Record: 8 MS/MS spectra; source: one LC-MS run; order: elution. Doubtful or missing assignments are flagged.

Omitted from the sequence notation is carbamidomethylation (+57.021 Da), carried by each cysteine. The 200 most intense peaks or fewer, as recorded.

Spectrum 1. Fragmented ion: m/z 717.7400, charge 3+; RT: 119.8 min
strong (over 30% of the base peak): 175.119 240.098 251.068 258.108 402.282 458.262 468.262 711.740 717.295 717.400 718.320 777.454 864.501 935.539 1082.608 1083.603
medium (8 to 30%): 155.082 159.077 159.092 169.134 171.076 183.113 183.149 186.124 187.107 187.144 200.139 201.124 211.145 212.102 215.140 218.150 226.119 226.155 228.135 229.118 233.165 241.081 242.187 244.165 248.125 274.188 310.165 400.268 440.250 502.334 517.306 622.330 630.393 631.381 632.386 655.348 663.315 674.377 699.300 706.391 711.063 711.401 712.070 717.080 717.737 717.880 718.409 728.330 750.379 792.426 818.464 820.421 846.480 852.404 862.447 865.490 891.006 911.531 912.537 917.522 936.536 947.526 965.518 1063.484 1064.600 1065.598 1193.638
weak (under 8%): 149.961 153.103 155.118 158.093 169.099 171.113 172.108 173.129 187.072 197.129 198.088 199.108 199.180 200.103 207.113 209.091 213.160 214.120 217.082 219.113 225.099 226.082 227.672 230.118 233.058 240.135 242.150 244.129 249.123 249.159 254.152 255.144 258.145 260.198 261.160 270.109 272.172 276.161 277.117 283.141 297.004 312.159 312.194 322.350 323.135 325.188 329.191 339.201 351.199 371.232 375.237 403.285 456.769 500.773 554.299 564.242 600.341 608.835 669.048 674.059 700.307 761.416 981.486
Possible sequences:
1) EQIKVLNDKFASFIDKVR via the M+1 peak [moderate, 70%]
2) EQIKVLN(deam)DKFASFIDKVR [very weak, 20%]
The extra dalton could be deamidation or an isotope peak.
Labelled peaks (top candidate):
175.119 y1
274.188 y2
402.282 y3
517.306 y4
630.393 y5
777.454 y6
864.501 y7
935.539 y8
468.262 y8++
1082.608 y9
258.108 b2
158.093 y1-NH3
846.480 y7-H2O
917.522 y8-H2O
1064.600 y9-H2O
240.098 b2-H2O
241.081 b2-NH3
717.400 p+++
403.285 y3 13C
717.737 p+++ 13C
936.536 y8 13C
1065.598 y9-H2O 13C
1083.603 y9 13C

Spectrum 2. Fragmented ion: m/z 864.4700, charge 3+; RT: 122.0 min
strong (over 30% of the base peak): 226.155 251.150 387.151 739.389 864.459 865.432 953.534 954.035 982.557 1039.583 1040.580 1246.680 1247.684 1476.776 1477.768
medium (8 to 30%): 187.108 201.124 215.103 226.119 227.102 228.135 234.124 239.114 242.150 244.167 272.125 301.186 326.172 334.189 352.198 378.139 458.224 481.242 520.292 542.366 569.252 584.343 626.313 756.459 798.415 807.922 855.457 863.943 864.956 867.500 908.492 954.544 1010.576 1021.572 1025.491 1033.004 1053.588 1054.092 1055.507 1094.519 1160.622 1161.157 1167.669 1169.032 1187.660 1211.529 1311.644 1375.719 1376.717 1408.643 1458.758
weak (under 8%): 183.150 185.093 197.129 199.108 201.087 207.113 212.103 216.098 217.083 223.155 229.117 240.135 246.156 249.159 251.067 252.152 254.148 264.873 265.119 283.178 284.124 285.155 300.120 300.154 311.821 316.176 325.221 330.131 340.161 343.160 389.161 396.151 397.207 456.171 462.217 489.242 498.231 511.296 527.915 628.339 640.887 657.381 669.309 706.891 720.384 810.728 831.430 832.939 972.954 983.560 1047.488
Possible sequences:
1) GDVDVSLPKVEGDLKGPEVDIKGPK [very strong, 99%]
Share of listed intensity explained: 31%; Bond coverage: 13 of 24
Labelled peaks:
244.167 y2
301.186 y3
542.366 y5
657.381 y6
756.459 y7
982.557 y9
1039.583 y10
520.292 y10++
1167.669 y11
584.343 y11++
640.887 y12++
953.534 y18++
1053.588 y20++
1160.622 y22++
272.125 b3
387.151 b4
1311.644 b13
226.155 y2-H2O
283.178 y3-H2O
867.500 y8-H2O
1021.572 y10-H2O
511.296 y10-H2O++
284.124 int(GPE)
325.221 int(PKV)
326.172 int(PEV)
330.131 int(DVD)
626.313 int(PKVEGD)
954.035 y18++ 13C
954.544 y18++ 13C2
983.560 y9 13C
1040.580 y10 13C
1054.092 y20++ 13C

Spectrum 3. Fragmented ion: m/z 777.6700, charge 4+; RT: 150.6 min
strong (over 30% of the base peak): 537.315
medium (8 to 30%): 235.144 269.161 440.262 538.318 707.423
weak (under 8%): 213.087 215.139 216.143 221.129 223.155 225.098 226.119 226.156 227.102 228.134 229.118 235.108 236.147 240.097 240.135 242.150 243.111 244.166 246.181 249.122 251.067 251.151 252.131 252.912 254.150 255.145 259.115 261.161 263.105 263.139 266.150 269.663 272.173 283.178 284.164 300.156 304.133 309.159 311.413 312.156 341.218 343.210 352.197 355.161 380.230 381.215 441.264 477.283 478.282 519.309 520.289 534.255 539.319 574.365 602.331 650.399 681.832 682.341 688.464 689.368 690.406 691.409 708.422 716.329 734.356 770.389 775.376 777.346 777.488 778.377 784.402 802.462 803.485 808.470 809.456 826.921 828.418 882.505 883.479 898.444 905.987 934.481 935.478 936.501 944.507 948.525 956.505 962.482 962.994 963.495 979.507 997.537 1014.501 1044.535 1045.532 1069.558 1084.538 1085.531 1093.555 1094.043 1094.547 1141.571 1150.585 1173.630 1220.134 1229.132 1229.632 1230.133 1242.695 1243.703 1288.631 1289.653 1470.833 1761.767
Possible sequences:
1) VYEGERPLTKDNHLLGTFDLTGIPPAPR via the M+1 peak [moderate, 80%]
2) VYEGERPLTKDN(deam)HLLGTFDLTGIPPAPR [very weak, 10%]
The extra dalton could be deamidation or an isotope peak.
Labelled peaks (top candidate):
272.173 y2
343.210 y3
440.262 y4
537.315 y5
269.161 y5++
650.399 y6
707.423 y7
808.470 y8
263.139 b2
734.356 b6
1045.532 b9
1173.630 b10
770.389 b13++
826.921 b14++
1093.555 b19++
1229.132 b22++
255.145 y2-NH3
520.289 y5-NH3
1084.538 b19-H2O++
1141.571 b20-NH3++
1220.134 b22-H2O++
235.144 a2
215.139 int(LT)
221.129 int(TF-CO)
223.155 int(HL-CO)
229.118 int(DL)
235.108 int(FD-CO)
249.122 int(TF)
251.151 int(HL)
263.105 int(FD)
266.150 int(PPA)
478.282 int(NHLL)
216.143 int(LT) 13C
236.147 a2 13C
269.663 y5++ 13C
441.264 y4 13C
538.318 y5 13C
539.319 y5 13C2
708.422 y7 13C
1229.632 b22++ 13C
1230.133 b22++ 13C2

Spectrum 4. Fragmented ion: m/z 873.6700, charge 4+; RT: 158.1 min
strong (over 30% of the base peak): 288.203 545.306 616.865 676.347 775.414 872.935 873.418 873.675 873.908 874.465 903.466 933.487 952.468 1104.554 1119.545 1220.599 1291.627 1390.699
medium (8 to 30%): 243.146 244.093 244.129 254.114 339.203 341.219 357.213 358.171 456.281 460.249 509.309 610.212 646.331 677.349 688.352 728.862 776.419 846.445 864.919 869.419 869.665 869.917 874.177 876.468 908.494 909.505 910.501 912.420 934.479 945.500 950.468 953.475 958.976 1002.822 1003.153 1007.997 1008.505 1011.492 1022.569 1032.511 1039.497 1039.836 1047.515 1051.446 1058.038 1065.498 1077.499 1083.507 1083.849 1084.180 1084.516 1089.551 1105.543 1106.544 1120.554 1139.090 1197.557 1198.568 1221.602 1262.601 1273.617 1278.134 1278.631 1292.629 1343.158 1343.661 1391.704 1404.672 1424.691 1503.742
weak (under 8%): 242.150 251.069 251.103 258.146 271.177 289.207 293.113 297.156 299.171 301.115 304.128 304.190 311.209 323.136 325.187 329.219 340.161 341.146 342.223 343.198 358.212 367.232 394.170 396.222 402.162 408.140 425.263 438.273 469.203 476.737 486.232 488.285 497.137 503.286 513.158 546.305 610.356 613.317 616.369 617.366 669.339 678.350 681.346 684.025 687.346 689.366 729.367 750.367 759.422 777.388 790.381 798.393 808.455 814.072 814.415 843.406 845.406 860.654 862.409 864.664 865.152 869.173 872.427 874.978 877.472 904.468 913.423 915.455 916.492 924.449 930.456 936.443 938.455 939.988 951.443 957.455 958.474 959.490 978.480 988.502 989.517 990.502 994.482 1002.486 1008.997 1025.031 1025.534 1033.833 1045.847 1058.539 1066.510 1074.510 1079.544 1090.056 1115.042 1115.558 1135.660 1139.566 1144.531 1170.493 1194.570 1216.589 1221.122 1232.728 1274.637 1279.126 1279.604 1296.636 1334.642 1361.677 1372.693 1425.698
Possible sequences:
1) NKDQGTYEDYVEGLRVFDKEGNGTVMGAEIR via the M+1 peak [strong, 90%]
Share of listed intensity explained: 39%; Bond coverage: 20 of 30
Labelled peaks:
288.203 y2
488.285 y4
545.306 y5
676.347 y6
775.414 y7
876.468 y8
933.487 y9
1047.515 y10
1104.554 y11
1361.677 y13
681.346 y13++
939.988 y17++
1025.031 y19++
1089.551 y20++
1139.090 y21++
1220.599 y22++
814.072 y22+++
1278.134 y23++
1002.486 y27+++
1083.507 y29+++
243.146 b2
358.171 b3
486.232 b4
1051.446 b9
1007.997 b17++
1065.498 b18++
1279.604 b22++
271.177 y2-NH3
1216.589 y12-NH3
340.161 b3-H2O
341.146 b3-NH3
469.203 b4-NH3
869.173 p-NH3++++
873.418 p++++
258.146 int(GTV)
301.115 int(DQG)
402.162 int(DQGT)
408.140 int(YED)
289.207 y2 13C
546.305 y5 13C
677.349 y6 13C
678.350 y6 13C2
776.419 y7 13C
869.419 p-NH3++++ 13C
869.665 p-NH3++++ 13C2
869.917 p-NH3++++ 13C3
873.675 p++++ 13C
877.472 y8 13C
1002.822 y27+++ 13C
1003.153 y27+++ 13C2
1008.505 b17++ 13C
1025.534 y19++ 13C
1083.849 y29+++ 13C
1084.180 y29+++ 13C2
1084.516 y29+++ 13C3
1090.056 y20++ 13C
1278.631 y23++ 13C
1279.126 y23++ 13C2

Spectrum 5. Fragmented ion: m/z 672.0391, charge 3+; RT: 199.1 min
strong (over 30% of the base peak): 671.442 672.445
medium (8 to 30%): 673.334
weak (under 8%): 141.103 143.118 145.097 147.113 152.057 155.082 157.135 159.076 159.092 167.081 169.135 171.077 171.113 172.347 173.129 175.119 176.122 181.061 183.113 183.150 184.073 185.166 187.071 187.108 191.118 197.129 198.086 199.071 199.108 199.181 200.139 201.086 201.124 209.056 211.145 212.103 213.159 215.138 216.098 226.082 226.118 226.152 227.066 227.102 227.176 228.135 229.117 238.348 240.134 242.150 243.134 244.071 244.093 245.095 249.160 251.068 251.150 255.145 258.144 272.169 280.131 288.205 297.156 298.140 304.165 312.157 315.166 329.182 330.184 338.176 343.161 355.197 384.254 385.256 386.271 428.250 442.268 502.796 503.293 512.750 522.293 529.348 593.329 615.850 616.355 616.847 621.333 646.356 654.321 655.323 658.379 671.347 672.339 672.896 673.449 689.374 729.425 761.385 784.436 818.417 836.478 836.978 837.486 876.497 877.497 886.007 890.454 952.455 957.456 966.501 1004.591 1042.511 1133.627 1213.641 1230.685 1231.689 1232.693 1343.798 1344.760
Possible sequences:
1) N(deam)QVSQLLPEKFAEQLIR [weak, 55%]
2) NQ(deam)VSQLLPEKFAEQLIR [weak, 45%]
The doubt is over which residue is modified.
Labelled peaks (top candidate):
175.119 y1
288.205 y2
529.348 y4
658.379 y5
729.425 y6
876.497 y7
1004.591 y8
502.796 y8++
1133.627 y9
1230.685 y10
615.850 y10++
836.478 y14++
886.007 y15++
244.093 b2
343.161 b3
1213.641 y10-NH3
784.436 y13-NH3++
226.082 b2-H2O
227.066 b2-NH3
216.098 a2
315.166 a3
183.150 int(LP-CO)
187.108 int(VS)
199.108 int(PE-CO)
199.181 int(LL-CO)
200.139 int(QV-CO)
201.086 int(AE)
211.145 int(LP)
227.102 int(PE)
227.176 int(LL)
228.135 int(QV)
240.134 int(EK-H2O)
242.150 int(QL)
258.144 int(EK)
329.182 int(SQL)
355.197 int(PEK)
428.250 int(VSQL)
442.268 int(SQLL)
176.122 y1 13C
245.095 b2 13C
330.184 int(SQL) 13C
503.293 y8++ 13C
616.355 y10++ 13C
836.978 y14++ 13C
837.486 y14++ 13C2
877.497 y7 13C
1231.689 y10 13C
1232.693 y10 13C2

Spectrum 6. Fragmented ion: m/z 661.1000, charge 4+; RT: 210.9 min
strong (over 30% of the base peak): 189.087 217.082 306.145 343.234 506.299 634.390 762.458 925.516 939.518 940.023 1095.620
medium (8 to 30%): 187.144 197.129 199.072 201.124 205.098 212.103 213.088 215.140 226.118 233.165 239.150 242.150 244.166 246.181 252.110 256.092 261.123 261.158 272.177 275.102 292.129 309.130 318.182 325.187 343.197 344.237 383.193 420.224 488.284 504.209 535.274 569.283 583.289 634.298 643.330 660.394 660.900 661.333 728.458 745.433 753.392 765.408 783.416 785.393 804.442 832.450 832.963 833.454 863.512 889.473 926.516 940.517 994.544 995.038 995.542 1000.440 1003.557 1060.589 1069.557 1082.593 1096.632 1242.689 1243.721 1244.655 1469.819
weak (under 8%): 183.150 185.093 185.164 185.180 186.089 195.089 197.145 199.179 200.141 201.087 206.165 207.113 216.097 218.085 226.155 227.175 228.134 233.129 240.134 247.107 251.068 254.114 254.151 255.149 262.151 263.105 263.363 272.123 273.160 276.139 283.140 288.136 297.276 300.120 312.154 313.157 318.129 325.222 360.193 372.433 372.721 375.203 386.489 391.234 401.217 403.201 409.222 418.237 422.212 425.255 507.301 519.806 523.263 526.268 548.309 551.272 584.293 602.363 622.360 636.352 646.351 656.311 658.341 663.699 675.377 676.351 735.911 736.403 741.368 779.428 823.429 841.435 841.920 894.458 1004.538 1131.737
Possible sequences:
1) TDTGFLQTLGHNLFGIYQKYPVK via the M+1 peak [weak, 60%]
2) TDTGFLQ(deam)TLGHNLFGIYQKYPVK [very weak, 30%]
The extra dalton could be deamidation or an isotope peak.
Labelled peaks (top candidate):
246.181 y2
343.234 y3
506.299 y4
634.390 y5
762.458 y6
925.516 y7
519.806 y8++
1095.620 y9
548.309 y9++
1242.689 y10
1469.819 y12
832.450 y14++
939.518 y16++
1003.557 y17++
217.082 b2
318.129 b3
325.222 y3-H2O
488.284 y4-H2O
745.433 y6-NH3
994.544 y17-H2O++
995.038 y17-NH3++
199.072 b2-H2O
300.120 b3-H2O
504.209 b5-H2O
189.087 a2
187.144 int(TL-CO)
195.089 int(GH)
197.129 int(PV)
200.141 int(NL-CO)
205.098 int(GF)
215.140 int(TL)
228.134 int(NL)
233.129 int(YP-CO)
233.165 int(FL-CO)
242.150 int(LQ)
252.110 int(HN)
261.123 int(YP)
261.158 int(FL)
288.136 int(TGF-H2O)
292.129 int(YQ)
306.145 int(TGF)
309.130 int(GHN)
318.182 int(GFL)
325.187 int(LQT-H2O)
343.197 int(LQT)
360.193 int(YPV)
375.203 int(NLF)
409.222 int(TLGH)
420.224 int(YQK)
422.212 int(LGHN)
583.289 int(YQKY)
218.085 b2 13C
344.237 y3 13C
507.301 y4 13C
584.293 int(YQKY) 13C
926.516 y7 13C
940.023 y16++ 13C
940.517 y16++ 13C2
995.542 y17-NH3++ 13C
1096.632 y9 13C

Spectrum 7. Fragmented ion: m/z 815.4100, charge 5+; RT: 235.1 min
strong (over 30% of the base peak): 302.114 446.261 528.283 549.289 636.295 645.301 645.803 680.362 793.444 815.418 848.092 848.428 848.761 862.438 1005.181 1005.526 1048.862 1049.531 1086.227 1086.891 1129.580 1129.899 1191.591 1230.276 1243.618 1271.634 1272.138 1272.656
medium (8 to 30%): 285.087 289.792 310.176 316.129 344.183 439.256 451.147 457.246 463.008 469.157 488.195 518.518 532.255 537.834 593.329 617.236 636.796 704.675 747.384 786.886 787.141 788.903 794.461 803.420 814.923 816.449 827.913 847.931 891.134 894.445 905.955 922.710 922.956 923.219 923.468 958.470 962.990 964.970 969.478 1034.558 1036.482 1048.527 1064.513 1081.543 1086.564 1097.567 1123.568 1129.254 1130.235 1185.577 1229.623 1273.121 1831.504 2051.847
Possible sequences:
1) TVWDWELMNDIKPIWQRPSKEVEEDEYKAFYK [strong, 90%]
Share of listed intensity explained: 25%; Bond coverage: 7 of 31
Labelled peaks:
310.176 y2
457.246 y3
528.283 y4
532.255 y8++
1271.634 y20++
848.092 y20+++
1048.527 y25+++
1086.227 y26+++
1064.513 y17-H2O++
862.438 b14-H2O++
1097.567 b17-H2O++
848.428 y20+++ 13C
848.761 y20+++ 13C2
1048.862 y25+++ 13C
1086.564 y26+++ 13C
1086.891 y26+++ 13C2
1272.138 y20++ 13C

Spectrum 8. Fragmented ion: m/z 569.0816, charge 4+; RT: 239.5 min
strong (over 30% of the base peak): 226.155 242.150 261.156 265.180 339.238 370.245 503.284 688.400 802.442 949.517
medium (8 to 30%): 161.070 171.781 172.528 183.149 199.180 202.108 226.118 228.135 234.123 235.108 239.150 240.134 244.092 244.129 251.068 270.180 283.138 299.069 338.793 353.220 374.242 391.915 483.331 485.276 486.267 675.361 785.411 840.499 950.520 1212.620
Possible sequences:
1) IPKIQKLLQDFFNGKELNK [strong, 90%]
Share of listed intensity explained: 46%; Bond coverage: 7 of 18
Labelled peaks:
261.156 y2
374.242 y3
503.284 y4
688.400 y6
802.442 y7
949.517 y8
339.238 b3
244.129 y2-NH3
485.276 y4-H2O
785.411 y7-NH3
183.149 a2
370.245 int(KIQ)
483.331 int(IQKL)
950.520 y8 13C

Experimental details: Species sampled: Homo sapiens. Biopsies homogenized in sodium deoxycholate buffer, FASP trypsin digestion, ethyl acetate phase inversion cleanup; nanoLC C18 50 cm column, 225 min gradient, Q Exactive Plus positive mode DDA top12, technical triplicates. Sample details: material: colon mucosa biopsy (sigmoid); clinical group: ulcerative colitis (non-inflamed tissue); method: nanoLC C18, Q Exactive Plus, positive DDA, label-free. The peptides come from proteins digested with trypsin. Fragmentation mode: HCD.